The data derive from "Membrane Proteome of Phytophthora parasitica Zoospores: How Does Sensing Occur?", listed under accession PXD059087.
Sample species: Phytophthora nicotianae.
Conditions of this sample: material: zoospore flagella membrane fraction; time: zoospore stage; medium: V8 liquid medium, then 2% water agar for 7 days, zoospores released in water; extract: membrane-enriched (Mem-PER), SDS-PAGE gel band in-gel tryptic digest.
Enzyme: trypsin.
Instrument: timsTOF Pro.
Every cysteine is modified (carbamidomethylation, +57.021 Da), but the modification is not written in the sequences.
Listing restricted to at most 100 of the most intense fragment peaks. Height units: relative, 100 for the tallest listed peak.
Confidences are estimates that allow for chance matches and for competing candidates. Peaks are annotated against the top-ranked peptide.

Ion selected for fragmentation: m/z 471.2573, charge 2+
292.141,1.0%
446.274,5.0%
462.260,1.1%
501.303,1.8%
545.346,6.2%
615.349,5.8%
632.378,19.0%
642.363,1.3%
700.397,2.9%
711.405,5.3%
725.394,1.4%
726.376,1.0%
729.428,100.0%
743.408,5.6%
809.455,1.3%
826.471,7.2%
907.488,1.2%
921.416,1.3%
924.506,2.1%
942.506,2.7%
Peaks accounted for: 446.27 is y4 | 545.35 is y5 +V | 632.38 is y6 +S | 729.43 is y7 +P | 826.47 is y8 +P | 615.35 is y6-NH3 | 711.41 is y7-H2O | 809.46 is y8-NH3 | 462.26 is prec-H2O(2+)
Putative peptide: DPPSVISAR
Match confidence: secure
PTMs: none | Precursor mass error: +2.4 ppm | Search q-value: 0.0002 | Residues the ladder does not order: I6-R9